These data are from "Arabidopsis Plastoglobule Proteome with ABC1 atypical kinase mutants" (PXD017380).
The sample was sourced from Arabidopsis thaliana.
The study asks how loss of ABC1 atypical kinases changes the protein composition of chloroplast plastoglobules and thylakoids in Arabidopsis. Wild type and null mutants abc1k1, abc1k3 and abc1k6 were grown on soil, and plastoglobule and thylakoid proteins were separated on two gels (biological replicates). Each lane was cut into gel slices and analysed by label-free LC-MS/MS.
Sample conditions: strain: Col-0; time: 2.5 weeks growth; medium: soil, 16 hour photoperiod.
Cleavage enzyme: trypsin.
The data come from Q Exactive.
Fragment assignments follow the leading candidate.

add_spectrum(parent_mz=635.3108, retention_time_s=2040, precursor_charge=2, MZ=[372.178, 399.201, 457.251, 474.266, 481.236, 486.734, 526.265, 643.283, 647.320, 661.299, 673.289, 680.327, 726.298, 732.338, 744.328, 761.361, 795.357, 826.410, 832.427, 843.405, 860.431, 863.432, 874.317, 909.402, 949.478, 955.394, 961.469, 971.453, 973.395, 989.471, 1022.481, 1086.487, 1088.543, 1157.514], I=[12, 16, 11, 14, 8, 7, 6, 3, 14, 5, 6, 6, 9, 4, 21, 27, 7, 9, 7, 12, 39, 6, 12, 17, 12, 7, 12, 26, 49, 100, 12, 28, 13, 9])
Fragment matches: b5 647.320 | b6 761.361 | b7 860.431 | b8 989.471 | b9 1088.543 | b6-H2O++ 372.178 | b7-NH3 843.405
Potential peptides:
1. KAEQW[+3.9949]NVEVY: 90%
PTMs: oxidation to kynurenine on W5
Explained intensity: 40%
Bonds covered: 5 of 9
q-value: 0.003
Order not fixed by the main ion series: K1-W5